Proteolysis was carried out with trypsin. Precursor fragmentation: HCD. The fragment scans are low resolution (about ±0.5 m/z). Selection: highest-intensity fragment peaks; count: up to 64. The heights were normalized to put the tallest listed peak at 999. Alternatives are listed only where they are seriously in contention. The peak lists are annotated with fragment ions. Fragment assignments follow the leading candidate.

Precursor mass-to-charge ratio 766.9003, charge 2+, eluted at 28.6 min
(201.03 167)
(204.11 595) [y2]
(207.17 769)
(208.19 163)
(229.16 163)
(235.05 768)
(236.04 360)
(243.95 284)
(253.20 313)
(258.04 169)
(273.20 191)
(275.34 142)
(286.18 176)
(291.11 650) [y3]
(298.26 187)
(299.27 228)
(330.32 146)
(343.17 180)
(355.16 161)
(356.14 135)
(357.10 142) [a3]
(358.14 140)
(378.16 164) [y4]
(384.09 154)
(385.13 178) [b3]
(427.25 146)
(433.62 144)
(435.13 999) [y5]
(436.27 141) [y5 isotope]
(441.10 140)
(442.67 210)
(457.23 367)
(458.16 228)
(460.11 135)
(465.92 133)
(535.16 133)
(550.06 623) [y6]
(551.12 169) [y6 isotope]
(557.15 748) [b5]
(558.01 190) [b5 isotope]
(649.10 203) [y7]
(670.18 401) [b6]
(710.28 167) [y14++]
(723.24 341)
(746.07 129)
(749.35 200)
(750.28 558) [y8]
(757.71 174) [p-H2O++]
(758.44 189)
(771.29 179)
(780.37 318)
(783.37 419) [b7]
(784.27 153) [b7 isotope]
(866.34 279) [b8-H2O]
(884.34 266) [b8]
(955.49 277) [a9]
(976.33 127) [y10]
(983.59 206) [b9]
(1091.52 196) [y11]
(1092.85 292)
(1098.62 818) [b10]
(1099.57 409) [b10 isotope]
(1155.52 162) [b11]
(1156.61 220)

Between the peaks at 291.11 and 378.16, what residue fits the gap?
Gap 87.05: serine (S), residue mass 87.03.

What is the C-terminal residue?
That is lysine (K).

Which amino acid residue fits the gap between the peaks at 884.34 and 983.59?
The gap is 99.25, which matches valine (V), residue mass 99.07.

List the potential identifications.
{"LRDGDIITVDGSSGK": "99%"}